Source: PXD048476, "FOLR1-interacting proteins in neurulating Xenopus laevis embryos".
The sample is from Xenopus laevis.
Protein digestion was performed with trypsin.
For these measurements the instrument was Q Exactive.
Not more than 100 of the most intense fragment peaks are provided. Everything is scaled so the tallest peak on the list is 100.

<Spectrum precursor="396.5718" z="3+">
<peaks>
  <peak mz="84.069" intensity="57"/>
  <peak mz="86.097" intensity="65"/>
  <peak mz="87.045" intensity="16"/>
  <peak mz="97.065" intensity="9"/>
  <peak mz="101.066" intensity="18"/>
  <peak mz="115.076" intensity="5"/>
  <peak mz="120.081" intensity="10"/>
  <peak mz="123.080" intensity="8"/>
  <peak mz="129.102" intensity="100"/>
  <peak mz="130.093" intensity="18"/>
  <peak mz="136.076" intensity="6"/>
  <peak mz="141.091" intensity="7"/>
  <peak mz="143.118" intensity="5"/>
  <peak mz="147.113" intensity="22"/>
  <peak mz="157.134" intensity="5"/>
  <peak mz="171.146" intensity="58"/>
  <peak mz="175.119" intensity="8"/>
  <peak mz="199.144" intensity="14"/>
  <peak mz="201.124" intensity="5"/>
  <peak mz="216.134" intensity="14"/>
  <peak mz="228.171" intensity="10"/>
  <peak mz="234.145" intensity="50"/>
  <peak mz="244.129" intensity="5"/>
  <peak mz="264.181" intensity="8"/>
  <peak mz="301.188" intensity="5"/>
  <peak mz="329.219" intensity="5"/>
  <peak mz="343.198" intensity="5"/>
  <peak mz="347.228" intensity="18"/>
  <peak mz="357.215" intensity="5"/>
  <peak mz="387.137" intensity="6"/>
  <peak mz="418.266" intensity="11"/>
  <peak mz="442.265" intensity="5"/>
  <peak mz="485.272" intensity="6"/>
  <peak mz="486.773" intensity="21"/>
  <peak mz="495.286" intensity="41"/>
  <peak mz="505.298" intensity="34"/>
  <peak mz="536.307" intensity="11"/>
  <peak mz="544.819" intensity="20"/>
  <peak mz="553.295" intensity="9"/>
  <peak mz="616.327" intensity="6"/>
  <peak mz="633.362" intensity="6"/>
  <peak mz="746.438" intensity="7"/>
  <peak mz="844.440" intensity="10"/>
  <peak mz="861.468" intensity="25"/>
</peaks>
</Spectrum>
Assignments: 147.113 y1 +K, 234.145 y2 +S, 347.228 y3 +I, 418.266 y4 +A, 505.298 y5 +S, 633.362 y6 +Q, 746.438 y7 +L, 861.468 y8 +D, 495.286 y9(2+) +K, 544.819 y10(2+) +V, 199.144 b2 +VV, 442.265 b4 +KD, 129.102 y1-H2O, 216.134 y2-H2O, 329.219 y3-H2O, 201.124 y4-NH3(2+), 616.327 y6-NH3, 844.440 y8-NH3, 486.773 y9-NH3(2+), 536.307 y10-NH3(2+), 228.171 internal VK, 244.129 internal KD, 343.198 internal VKD, 357.215 internal KDL, 485.272 internal KDLQ, 86.097 imm L/I
Best candidate: VVKDLQSAISK
Certainty: 99%
Other contenders: -
Calculated monoisotopic mass: 1186.6921 Da; Precursor mass error: +1.2 ppm; Matched intensity: 67%; Cleavages seen: 10 of 10; Order taken from the database: none